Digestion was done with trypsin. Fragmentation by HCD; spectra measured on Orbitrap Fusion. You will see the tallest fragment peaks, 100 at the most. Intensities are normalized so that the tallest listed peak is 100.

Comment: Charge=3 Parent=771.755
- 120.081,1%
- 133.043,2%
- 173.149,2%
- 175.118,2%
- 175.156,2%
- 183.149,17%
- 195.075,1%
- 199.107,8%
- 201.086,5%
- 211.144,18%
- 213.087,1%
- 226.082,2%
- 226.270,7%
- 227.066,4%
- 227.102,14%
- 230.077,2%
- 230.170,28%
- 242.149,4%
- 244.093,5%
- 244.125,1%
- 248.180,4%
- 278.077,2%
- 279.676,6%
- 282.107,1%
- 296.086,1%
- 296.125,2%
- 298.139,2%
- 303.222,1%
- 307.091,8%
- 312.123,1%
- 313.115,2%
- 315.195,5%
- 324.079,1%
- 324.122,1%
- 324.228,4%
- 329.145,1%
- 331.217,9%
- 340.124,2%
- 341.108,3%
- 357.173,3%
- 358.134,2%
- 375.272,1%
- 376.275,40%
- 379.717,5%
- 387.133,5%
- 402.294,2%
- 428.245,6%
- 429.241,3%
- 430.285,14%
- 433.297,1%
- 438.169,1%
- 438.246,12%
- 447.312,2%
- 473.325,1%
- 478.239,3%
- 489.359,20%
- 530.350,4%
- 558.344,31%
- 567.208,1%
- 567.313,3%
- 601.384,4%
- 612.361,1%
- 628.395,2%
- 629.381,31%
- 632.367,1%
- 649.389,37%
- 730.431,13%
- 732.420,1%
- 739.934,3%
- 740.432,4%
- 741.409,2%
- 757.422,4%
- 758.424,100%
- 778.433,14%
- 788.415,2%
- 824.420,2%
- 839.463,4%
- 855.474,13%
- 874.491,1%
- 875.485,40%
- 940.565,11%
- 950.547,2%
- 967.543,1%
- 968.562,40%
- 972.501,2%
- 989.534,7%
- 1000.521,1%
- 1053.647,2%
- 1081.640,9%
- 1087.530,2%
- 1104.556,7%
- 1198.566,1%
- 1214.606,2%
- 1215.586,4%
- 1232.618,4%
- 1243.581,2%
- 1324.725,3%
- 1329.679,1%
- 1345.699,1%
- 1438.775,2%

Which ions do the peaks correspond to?
y1 at 376.275 | y2 at 489.359 | y3 at 649.389 | y4 at 778.433 | y5 at 875.485 | y5 2+ at 438.246 | y6 at 989.534 | y7 at 1104.556 | y8 at 1232.618 | y9 at 1345.699 | b1 at 331.217 | b2 at 430.285 | b3 at 558.344 | b4 at 629.381 | b5 at 758.424 | b6 at 855.474 | b7 at 968.562 | b8 at 1081.640 | b10 at 1324.725 | b11 at 1438.775 | y3-NH3 at 632.367 | y5-H2O 2+ at 429.241 | y6-NH3 at 972.501 | y7-NH3 at 1087.530 | y8-H2O at 1214.606 | y8-NH3 at 1215.586 | b4-NH3 at 612.361 | b7-H2O at 950.547 | a1 at 303.222 | a2 at 402.294 | a3 at 530.350 | a4 at 601.384 | a5 at 730.431 | a7 at 940.565 | a8 at 1053.647 | int PL-CO at 183.149 | int EP-CO at 199.107 | int AE at 201.086 | int PL at 211.144 | int EP at 227.102 | int DN at 230.077 | int IQ at 242.149 | int QD at 244.093 | int AEP at 298.139 | int PLI at 324.228 | int QAE at 329.145 | int IQD at 357.173 | int QDN at 358.134 | int PEC(cam) at 387.133 | int PLIQD at 567.313 | immonium C(cam) at 133.043 | whole tag at 230.170

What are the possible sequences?
#1 (tmt)-TVQAEPLIQDNPEC(cam)LK(tmt) 99%